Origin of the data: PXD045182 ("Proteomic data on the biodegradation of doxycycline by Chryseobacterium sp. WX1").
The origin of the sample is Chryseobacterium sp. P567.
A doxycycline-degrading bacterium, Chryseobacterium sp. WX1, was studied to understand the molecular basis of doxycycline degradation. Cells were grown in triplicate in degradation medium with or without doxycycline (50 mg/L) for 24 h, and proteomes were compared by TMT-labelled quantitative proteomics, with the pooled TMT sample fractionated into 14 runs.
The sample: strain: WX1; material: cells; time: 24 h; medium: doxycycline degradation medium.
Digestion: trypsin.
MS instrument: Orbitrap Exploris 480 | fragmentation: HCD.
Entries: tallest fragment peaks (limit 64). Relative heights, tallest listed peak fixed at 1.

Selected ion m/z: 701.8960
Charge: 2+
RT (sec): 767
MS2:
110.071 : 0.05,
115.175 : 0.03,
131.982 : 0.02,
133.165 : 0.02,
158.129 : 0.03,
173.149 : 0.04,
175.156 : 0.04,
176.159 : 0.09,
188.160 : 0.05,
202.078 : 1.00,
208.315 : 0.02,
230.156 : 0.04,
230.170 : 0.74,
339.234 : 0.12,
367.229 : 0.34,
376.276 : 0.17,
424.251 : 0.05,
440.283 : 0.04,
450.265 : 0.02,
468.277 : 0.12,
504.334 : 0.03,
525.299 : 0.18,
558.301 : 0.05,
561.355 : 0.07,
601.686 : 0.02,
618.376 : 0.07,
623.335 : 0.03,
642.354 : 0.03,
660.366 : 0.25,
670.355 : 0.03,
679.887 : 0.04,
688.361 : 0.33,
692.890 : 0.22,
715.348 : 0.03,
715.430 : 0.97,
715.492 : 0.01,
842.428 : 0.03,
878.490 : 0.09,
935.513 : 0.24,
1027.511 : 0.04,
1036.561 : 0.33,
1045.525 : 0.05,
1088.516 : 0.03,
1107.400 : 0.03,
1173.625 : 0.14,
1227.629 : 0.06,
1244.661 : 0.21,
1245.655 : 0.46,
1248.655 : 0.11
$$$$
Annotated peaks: 376.276 = y1 +K[TMT6plex]; 504.334 = y2 +Q; 561.355 = y3 +G; 618.376 = y4 +G; 715.430 = y5 +P; 878.490 = y6 +Y; 935.513 = y7 +G; 1036.561 = y8 +T; 367.229 = b1 +[TMT6plex]-H; 468.277 = b2 +T; 525.299 = b3 +G; 688.361 = b4 +Y; 842.428 = b6 +PG; 1027.511 = b8 +GQ; 450.265 = b2-H2O; 670.355 = b4-H2O; 339.234 = a1; 440.283 = a2; 660.366 = a4; 692.890 = precursor-H2O++; 110.071 = immonium H; 230.170 = intact tag
Best match: [TMT6plex]-HTGYPGGQK[TMT6plex]
Chance of being right: 0.99
Not ruled out: none in contention
Intensity explained: 62%; Precursor neutral mass: 1401.777 Da